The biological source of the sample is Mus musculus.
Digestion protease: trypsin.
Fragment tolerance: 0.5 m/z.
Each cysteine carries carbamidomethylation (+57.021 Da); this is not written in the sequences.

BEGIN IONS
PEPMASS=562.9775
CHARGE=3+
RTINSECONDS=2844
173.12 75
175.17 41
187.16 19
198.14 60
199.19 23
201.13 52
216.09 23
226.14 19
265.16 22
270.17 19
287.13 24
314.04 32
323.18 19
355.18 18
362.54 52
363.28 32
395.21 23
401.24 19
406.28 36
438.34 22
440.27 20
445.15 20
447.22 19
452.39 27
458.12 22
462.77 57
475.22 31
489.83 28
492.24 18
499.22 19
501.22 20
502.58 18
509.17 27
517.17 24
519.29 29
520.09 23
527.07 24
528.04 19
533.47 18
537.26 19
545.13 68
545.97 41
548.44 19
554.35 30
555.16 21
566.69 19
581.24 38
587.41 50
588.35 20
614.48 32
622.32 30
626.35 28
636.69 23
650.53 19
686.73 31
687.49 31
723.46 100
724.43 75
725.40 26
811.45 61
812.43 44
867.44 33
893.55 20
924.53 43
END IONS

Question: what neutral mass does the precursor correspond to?
(m/z − 1.00728) × 3 = 1685.911 Da.

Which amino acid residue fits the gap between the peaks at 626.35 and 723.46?
A gap of 97.11 fits proline (P), residue mass 97.05.

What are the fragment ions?
y1 (175.17) | y3 (401.24) | y3^2 (201.13) | y4^2 (265.16) | y5 (626.35) | y6 (723.46) | y8 (893.55) | y8^2 (447.22) | y11^2 (581.24) | y13^2 (686.73) | b3 (216.09) | b6 (527.07) | y2-17 or a4 (287.13) | b6-18 or y15-18^3 (509.17)

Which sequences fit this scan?
GSAVPDGPLGLPPKPER
Conf.: very high, 99%
Lower-ranked matches: none